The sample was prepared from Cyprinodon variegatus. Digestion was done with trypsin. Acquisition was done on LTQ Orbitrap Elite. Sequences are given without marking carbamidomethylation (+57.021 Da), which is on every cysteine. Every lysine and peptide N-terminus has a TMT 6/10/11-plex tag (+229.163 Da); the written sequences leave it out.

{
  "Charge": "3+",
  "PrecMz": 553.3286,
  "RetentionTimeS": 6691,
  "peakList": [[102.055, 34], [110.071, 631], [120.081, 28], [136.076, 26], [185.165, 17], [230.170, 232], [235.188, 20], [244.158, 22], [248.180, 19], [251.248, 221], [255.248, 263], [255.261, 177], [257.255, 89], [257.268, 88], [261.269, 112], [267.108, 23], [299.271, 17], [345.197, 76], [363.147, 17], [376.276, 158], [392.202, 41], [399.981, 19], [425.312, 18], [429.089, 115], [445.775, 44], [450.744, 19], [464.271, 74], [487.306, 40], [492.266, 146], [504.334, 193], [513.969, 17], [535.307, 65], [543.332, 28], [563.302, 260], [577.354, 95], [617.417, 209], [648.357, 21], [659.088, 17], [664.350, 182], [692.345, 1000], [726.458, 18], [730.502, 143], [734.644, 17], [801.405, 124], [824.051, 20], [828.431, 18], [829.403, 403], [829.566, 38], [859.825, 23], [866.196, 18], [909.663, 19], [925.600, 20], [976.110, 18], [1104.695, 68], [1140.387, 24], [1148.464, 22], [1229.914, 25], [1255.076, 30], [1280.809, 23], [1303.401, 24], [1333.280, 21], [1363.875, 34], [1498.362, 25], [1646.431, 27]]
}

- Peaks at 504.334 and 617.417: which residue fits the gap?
  The spacing of 113.083 matches leucine or isoleucine (L/I), whose residue mass is 113.084.

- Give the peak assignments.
  b4 = 692.345; H immonium = 110.071; b5 = 829.403; b3 = 563.302; cleaved tag = 230.170; y3 = 617.417; y2 = 504.334; a4 = 664.350; y1 = 376.276; b2 = 492.266; y4 = 730.502; a5 = 801.405; b1 = 345.197; a2 = 464.271; a3 = 535.307; y2-NH3 = 487.306; y5 = 829.566; E immonium = 102.055; F immonium = 120.081; internal EH = 267.108; y2-NH3++ = 244.158

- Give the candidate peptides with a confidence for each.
  DFAEHVLLQK
ID confidence: 0.99